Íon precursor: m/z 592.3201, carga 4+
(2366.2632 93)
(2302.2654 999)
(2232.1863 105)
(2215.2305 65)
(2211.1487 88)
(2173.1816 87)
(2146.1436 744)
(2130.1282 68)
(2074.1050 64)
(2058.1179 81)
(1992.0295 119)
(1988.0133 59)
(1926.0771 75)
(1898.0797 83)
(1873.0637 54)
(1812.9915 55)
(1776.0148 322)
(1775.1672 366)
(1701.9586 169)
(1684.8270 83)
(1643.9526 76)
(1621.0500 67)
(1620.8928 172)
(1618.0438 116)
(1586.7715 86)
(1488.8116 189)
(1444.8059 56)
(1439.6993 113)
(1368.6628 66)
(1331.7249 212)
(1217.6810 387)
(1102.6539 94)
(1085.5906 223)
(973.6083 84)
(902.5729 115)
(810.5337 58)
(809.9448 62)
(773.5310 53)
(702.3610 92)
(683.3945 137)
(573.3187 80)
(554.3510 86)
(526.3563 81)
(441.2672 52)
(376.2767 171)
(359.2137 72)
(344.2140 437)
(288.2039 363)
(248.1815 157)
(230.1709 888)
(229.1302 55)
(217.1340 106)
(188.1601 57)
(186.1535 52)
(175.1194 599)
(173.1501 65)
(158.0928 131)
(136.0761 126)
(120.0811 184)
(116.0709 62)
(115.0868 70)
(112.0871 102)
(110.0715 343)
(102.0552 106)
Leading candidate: [TMT6plex]-SVK[TMT6plex]EAEDNIREM[Oxidation]LMAR (prob. 0.60); else [TMT6plex]-SVK[TMT6plex]EAEDNIREMLM[Oxidation]AR (prob. 0.40)
The fragments leave the site open.
Protein match: Prefoldin subunit 1 (PFDN1, O60925)
Residues: 104-119
Observed mass: 2365.251 Da
Fragment ions, assuming the first: 230.1709 (whole tag), 175.1194 (y1+), 1217.6810 (b7+), 1085.5906 (y9-CH4SO+), 1331.7249 (b8+), 158.0928 (y1-NH3+), 902.5729 (b4+), 102.0552 (imm E), 112.0871 (imm R-NH3), 1102.6539 (b6+), 2366.2632 (precursor+), 702.3610 (y6-CH4SO+), 973.6083 (b5+), 573.3187 (y5-CH4SO+), 1926.0771 (b13-CH4SO+), 1444.8059 (b9+), 1812.9915 (b12-CH4SO+), 229.1302 (y2-NH3+), 773.5310 (b3+)

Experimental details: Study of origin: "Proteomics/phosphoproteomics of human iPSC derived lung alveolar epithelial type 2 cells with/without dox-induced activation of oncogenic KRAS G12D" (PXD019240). Biological source: Homo sapiens. Recorded for this sample: strain: iPSC line with NKX2-1 GFP and SFTPC tdTomato reporters; material: iPSC-derived alveolar epithelial type 2 cells; genotype: doxycycline-inducible KRAS G12D in AAVS1; extract: whole proteome; tmt mix: doxycycline vs vehicle. Proteins were proteolysed with trypsin. Data were collected on Q Exactive HF-X. Peaks come from MaxQuant's processed lists, in which most multiply charged fragments are given as 1+.